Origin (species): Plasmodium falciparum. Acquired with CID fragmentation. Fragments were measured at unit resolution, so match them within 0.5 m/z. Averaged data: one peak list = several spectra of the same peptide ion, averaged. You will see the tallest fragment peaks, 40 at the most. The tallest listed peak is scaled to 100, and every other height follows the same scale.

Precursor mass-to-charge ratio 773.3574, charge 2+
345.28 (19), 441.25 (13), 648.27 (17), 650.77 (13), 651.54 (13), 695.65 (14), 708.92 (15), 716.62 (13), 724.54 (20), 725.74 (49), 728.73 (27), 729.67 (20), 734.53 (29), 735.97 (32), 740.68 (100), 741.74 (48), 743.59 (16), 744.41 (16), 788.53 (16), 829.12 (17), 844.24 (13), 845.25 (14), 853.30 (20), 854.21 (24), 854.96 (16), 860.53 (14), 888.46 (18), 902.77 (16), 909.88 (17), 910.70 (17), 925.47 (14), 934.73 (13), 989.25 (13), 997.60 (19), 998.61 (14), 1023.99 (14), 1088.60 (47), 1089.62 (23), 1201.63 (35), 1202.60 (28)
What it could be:
1. NMVLSNEPGYYMK (99%)
Modifications: none
Elemental formula: C68H104N16O21S2
Calculated mass: 1544.7003 Da
Intensity explained: 23%
Protein's organism: Plasmodium falciparum
Order not fixed by the main ion series: M2-V3, S5-E7, P8-K13
Peak labels:
- y(9), 1088.60
- y(10), 1201.63
- y(10) iso1, 1202.60
- y(9) iso1, 1089.62
- b(3), 345.28
- b(7), 788.53
- b(9)-NH3, 925.47
- y(12) 2+, 716.62
- y(3) or b(4)-NH3, 441.25